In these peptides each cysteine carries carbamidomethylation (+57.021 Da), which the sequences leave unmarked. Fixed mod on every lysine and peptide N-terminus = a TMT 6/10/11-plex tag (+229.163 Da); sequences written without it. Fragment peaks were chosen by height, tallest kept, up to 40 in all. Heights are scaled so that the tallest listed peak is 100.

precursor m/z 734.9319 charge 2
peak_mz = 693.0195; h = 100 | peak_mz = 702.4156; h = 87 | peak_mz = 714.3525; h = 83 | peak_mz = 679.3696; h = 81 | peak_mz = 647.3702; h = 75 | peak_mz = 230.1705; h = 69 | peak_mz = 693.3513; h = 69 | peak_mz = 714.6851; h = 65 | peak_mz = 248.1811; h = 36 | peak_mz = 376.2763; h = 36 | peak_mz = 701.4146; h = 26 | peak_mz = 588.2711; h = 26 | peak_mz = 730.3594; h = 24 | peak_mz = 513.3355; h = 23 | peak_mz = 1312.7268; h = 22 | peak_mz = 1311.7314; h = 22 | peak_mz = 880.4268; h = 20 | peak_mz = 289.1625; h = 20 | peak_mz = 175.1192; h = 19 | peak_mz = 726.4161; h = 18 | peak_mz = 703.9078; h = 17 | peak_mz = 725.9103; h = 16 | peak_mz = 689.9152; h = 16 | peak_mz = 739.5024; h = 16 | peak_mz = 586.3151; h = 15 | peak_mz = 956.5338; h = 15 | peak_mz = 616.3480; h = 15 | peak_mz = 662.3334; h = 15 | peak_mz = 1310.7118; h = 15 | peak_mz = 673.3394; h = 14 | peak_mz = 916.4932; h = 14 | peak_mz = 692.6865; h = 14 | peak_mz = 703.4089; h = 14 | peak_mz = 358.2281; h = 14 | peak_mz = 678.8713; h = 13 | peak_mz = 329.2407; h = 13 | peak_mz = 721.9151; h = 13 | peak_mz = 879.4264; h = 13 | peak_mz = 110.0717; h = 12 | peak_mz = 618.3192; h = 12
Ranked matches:
- QEQDLLHK	90%
PTMs: only the fixed ones
Monoisotopic mass: 1467.8451 Da
Bonds covered: 4 of 7
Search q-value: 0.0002
Protein match: Myb-binding protein 1A (Mybbp1a, O35821)
Location: 865-872
Neutral mass: 1467.849 Da
What each peak is:
230.17,tag ion
376.28,y1
730.36,b4
513.34,y2
726.42,precursor-NH3^2
739.50,y4
956.53,b6
358.23,b1
110.07,Imm-H

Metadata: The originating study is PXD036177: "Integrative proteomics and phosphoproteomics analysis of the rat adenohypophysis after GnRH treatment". The origin of the sample is Rattus norvegicus. Experimental condition: material: adenohypophysis; multiplexed conditions: negative control and GnRH (gonadorelin) treated. Digestion enzyme: trypsin. How were the spectra acquired? On Q Exactive HF, using HCD.